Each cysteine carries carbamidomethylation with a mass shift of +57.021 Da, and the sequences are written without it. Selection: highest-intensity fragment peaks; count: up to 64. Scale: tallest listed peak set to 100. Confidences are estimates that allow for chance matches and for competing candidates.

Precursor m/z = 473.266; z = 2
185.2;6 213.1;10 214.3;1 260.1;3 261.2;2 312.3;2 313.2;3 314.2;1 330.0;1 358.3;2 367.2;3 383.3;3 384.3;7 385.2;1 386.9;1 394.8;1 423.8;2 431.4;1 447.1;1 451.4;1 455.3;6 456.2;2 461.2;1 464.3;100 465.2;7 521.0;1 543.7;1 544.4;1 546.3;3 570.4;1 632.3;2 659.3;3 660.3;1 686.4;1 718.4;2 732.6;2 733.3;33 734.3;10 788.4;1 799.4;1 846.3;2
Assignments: y2+ (260.1), y5+ (632.3), y6+ (733.3), y6++ (367.2), b2+ (213.1), y6-H2O++ (358.3), a2+ (185.2), precursor-H2O++ (464.3), y6+ isotope (734.3)
Candidate: VLTQDELK [98%]
Molecular formula: C41H72N10O15; Monoisotopic mass: 944.5179 Da; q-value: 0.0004

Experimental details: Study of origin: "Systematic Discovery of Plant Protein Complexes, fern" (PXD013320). Species of origin: Ceratopteris richardii. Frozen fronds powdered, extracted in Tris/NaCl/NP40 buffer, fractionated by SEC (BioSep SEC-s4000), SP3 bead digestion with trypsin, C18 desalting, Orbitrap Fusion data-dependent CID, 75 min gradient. Sample details: run type: fraction series; material: frond extract; extract: native extract, size exclusion chromatography. Cleavage enzyme: trypsin. Instrument of acquisition: Orbitrap Fusion. MS2 resolution: low (0.5 m/z tolerance).